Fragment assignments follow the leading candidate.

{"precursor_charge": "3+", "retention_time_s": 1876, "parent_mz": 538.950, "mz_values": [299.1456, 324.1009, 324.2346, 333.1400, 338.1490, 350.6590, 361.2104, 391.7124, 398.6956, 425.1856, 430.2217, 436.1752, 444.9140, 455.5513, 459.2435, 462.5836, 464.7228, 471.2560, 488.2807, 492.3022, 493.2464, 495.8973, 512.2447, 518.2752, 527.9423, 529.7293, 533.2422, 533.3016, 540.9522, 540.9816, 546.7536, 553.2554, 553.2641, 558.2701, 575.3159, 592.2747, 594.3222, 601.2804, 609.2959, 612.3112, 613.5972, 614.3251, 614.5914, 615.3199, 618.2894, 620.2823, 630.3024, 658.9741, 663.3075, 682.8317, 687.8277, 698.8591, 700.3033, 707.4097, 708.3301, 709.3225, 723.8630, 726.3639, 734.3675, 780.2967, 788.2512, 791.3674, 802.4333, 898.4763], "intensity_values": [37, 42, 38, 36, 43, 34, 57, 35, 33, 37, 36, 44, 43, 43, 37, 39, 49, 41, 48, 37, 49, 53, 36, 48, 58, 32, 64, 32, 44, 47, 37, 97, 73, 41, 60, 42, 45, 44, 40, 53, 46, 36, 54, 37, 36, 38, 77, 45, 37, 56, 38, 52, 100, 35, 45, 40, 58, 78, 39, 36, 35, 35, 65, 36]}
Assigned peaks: y4 (488.2807), y5 +S (575.3159), y7 +NL (802.4333), y12^2 (698.8591), y13^2 +A (734.3675), b6 (700.3033), b6^2 (350.6590), y4-NH3 (471.2560), b9-NH3^2 (512.2447)
Likeliest peptide: FAEHSQLNLSQVNK [strong]
Source protein: Isoleucine--tRNA ligase (ileS, A0A5C6KZD2) | Protein positions: 5-18 | Taxon: Phocaeicola dorei | Observed mass: 1613.828 Da | Residues whose order the peaks leave open: E3-Q6, N8-L9, Q11-K14

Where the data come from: The biological material was derived from Phocaeicola dorei CL02T00C15. Sample conditions: strain: CL02T00C15; medium: SAB+ broth. The protease here was trypsin. MS/MS acquired on timsTOF Pro.